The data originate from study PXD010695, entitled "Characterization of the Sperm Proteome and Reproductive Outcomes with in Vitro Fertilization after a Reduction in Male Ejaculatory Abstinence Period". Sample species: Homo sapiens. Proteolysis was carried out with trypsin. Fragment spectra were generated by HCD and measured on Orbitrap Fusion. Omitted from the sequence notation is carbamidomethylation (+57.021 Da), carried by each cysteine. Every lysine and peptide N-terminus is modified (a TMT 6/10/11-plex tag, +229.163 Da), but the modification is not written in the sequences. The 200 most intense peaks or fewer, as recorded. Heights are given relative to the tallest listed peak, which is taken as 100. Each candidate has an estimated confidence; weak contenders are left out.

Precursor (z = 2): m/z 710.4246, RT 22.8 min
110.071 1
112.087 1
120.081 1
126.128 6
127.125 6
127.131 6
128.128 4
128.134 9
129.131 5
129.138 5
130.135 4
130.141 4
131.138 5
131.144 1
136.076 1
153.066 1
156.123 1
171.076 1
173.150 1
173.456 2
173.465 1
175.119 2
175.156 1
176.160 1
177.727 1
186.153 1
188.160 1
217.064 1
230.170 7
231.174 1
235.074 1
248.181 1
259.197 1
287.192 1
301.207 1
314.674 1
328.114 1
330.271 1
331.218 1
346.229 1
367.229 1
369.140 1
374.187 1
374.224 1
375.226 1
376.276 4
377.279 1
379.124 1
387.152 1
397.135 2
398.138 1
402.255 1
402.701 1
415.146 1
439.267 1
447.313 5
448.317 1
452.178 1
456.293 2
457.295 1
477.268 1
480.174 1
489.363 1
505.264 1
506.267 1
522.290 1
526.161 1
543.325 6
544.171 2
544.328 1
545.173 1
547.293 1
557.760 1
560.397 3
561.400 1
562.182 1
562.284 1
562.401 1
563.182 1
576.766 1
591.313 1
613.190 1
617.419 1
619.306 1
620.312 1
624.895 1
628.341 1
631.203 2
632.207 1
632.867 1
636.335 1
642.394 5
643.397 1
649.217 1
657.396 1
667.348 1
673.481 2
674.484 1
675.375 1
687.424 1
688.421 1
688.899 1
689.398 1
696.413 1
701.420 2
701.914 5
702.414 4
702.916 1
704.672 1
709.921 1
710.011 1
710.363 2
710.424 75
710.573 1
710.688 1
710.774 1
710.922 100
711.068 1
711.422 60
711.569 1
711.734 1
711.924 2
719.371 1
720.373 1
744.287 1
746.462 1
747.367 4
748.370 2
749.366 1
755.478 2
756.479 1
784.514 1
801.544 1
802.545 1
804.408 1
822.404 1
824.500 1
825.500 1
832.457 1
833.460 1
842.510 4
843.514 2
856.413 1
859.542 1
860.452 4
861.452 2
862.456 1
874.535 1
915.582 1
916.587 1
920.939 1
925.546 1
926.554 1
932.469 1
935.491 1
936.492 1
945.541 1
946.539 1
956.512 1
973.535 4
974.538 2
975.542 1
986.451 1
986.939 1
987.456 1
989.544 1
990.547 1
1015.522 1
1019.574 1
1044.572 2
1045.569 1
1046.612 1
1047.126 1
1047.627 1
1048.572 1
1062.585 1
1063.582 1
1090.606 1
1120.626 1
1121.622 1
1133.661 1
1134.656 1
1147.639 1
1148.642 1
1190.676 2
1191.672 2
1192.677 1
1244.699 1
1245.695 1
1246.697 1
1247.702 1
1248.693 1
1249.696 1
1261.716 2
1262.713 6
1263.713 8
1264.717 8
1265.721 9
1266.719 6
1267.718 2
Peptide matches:
* GSMNQLIAK 0.99
Elemental formula: C56[13C]8H112N14[15N]2O17S; Calculated monoisotopic mass: 1418.8321 Da; Error: +1.8 ppm; Share of listed intensity explained: 41%; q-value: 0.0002; Protein match: SUN domain-containing protein 5 (SUN5, Q8TC36); Residues: 160-168; Taxon: Homo sapiens; Observed mass: 1418.835 Da
Annotation: 126.13 tag reporter, 127.13 tag reporter, 127.13 tag reporter, 128.13 tag reporter, 128.13 tag reporter, 129.13 tag reporter, 129.14 tag reporter, 130.14 tag reporter, 130.14 tag reporter, 131.14 tag reporter, 131.14 tag reporter, 230.17 intact tag, 231.17 intact tag isotope, 259.20 a1, 287.19 b1, 346.23 a2, 374.22 b2, 375.23 b2 isotope, 376.28 y1, 377.28 y1 isotope, 447.31 y2, 448.32 y2 isotope, 477.27 a3, 505.26 b3, 506.27 b3 isotope, 560.40 y3, 561.40 y3 isotope, 562.40 y3 2nd isotope, 591.31 a4, 619.31 b4, 620.31 b4 isotope, 673.48 y4, 674.48 y4 isotope, 701.42 precursor-H2O 2+, 701.91 precursor-NH3 2+, 702.41 precursor-NH3 2+ isotope, 702.92 precursor-NH3 2+ 2nd isotope, 710.42 precursor 2+, 719.37 a5, 720.37 a5 isotope, 747.37 b5, 748.37 b5 isotope, 749.37 b5 2nd isotope, 784.51 y5-NH3, 801.54 y5, 802.55 y5 isotope, 832.46 a6, 833.46 a6 isotope, 860.45 b6, 861.45 b6 isotope, 862.46 b6 2nd isotope, 915.58 y6, 916.59 y6 isotope, 945.54 a7, 946.54 a7 isotope, 956.51 b7-NH3, 973.54 b7, 974.54 b7 isotope, 975.54 b7 2nd isotope, 1044.57 b8, 1045.57 b8 isotope, 1133.66 y8, 1134.66 y8 isotope